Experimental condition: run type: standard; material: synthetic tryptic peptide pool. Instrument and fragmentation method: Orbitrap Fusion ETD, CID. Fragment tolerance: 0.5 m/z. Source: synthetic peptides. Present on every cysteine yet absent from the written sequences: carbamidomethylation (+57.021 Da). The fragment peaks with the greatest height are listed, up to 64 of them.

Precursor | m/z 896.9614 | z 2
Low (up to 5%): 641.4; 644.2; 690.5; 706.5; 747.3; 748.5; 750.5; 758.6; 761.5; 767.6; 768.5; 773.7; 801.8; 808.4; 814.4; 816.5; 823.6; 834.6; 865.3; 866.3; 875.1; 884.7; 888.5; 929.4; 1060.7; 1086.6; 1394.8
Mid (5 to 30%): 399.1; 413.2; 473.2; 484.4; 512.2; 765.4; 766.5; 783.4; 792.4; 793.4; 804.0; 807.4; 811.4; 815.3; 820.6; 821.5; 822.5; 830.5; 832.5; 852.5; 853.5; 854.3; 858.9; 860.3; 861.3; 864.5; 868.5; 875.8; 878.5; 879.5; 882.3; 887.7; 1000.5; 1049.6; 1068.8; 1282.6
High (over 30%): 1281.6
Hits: {"LVDAIPALADELVMEHG": "fairly high, 90%"}
Mods: none | Elemental formula: C79H129N19O26S | Theoretical neutral mass: 1791.9077 Da | Explained intensity: 41% | Bonds covered: 6 of 16 | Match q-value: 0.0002 | Order not shown by the fragments: L1-A4, P6-L8, E11-V13, M14-G17
Peak annotations:
473.2 y4
814.4 y7
929.4 y8
1000.5 y9
1281.6 y12
1394.8 y13
399.1 b4
512.2 b5
793.4 b8
864.5 b9
484.4 a5
887.7 parent-18^2
1282.6 y12 13C